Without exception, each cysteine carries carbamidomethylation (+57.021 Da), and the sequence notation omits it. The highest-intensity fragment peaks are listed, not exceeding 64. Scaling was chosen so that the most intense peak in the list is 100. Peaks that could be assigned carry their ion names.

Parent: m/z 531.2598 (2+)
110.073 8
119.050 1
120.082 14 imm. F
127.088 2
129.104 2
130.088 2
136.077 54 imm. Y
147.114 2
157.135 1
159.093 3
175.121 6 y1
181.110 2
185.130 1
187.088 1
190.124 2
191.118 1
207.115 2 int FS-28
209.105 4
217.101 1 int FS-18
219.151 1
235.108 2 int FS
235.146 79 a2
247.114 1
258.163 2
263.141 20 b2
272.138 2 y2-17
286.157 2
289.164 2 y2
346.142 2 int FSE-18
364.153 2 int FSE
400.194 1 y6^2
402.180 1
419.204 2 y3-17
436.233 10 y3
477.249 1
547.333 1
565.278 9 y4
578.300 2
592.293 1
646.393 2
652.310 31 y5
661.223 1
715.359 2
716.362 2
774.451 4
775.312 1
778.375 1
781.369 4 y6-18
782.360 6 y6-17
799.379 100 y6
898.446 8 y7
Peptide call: YVFSEFNR [0.99]
Modified residues: none
Elemental formula: C50H68N12O14
Precursor mass error: +6.8 ppm
Bond coverage: 7 of 7
Protein match: Zinc phosphodiesterase ELAC protein 2 (ELAC2, Q9BQ52)
Position in protein: 75-82
Precursor neutral mass: 1060.505 Da
Residues whose order the peaks leave open: none

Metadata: Sample from Homo sapiens. Fragmentation type: HCD.